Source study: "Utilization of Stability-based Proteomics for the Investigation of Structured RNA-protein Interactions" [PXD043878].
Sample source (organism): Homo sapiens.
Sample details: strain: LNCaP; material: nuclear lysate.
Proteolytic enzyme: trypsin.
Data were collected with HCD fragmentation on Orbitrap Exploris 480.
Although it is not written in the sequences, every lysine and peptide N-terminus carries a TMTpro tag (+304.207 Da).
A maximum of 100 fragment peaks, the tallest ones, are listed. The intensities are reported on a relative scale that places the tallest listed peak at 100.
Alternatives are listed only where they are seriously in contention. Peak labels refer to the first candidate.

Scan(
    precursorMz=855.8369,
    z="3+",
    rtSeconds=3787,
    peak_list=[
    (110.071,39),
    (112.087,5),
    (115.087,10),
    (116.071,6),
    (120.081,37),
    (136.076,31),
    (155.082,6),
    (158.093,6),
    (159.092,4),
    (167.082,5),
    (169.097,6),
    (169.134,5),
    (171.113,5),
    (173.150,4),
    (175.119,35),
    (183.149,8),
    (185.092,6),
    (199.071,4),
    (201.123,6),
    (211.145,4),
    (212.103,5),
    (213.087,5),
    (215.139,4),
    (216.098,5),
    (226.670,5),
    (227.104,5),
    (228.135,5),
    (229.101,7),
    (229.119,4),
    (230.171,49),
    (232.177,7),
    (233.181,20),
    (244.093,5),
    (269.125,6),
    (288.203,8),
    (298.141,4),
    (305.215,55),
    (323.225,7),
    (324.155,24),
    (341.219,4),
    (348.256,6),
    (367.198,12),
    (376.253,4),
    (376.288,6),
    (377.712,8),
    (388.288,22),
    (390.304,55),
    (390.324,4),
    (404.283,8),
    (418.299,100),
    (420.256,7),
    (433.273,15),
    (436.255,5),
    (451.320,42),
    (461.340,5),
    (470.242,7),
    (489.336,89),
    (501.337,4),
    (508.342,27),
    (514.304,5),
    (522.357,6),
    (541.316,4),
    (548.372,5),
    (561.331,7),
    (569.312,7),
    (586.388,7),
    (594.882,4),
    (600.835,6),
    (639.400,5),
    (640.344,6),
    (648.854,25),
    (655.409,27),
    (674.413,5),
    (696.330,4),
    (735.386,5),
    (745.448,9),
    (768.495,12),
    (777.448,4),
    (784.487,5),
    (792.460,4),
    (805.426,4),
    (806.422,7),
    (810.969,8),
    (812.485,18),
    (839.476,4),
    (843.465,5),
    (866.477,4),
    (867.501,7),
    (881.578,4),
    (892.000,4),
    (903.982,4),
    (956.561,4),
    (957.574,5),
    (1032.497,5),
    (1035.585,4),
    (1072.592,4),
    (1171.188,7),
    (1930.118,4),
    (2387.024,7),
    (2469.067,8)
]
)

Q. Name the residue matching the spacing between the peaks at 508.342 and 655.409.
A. The observed gap, 147.067, agrees with the residue mass of phenylalanine (F), 147.068.

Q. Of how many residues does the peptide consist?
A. A total of 15 residues.

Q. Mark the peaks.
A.
y1: 451.320
y2: 508.342
y3: 655.409
y4: 768.495
y5: 881.578
y12^2: 957.574
b1: 418.299
b9^2: 777.448
b2-64: 501.337
a1: 390.304
imm. F: 120.081
cleaved tag: 305.215

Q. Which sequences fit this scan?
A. IM(+15.99)SPAKATEMLIFGK
Reliability: probable

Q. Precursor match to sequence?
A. By calculation the m/z is 855.8370, which means an error of -0.1 ppm.

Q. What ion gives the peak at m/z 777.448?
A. m/z 777.448 corresponds to b9^2, i.e. the first 9 residues (IMSPAKATE), charge 2+.

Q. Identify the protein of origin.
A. Enoyl-CoA delta isomerase 2 (ECI2, O75521), residues 290 to 304.